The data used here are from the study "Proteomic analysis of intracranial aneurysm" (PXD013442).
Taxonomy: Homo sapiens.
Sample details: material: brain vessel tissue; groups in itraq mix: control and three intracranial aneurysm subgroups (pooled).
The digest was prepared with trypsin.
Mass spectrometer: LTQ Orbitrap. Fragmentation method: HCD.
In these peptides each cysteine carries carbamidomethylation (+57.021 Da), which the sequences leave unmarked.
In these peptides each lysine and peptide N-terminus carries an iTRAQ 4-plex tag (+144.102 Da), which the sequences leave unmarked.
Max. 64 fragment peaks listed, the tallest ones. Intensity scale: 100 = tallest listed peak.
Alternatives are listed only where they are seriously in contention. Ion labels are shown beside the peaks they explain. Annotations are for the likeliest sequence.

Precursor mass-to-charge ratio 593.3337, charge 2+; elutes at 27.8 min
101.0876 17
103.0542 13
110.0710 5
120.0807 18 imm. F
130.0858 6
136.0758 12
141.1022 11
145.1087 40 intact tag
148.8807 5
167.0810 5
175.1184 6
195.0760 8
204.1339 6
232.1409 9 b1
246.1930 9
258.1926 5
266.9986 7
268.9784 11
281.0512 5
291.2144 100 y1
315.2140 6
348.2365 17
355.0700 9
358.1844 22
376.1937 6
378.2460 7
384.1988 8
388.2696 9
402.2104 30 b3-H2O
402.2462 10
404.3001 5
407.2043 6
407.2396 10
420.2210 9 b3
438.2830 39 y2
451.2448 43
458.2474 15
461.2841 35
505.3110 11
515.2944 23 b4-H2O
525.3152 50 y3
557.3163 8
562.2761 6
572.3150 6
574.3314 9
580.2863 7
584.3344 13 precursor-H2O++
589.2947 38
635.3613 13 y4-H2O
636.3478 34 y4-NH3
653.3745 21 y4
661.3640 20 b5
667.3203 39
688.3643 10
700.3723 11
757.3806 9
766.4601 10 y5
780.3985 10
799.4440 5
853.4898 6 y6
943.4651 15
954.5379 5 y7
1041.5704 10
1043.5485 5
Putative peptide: STSIQSFK (0.99)
Chemical formula: C47[13C]6H88N12[15N]2O16
Calculated mass: 1184.6645 Da
Backbone bonds with an ion: 7 of 7
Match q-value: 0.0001
Protein match: Plastin-3 (PLS3, P13797)
Stretches of unproven order: none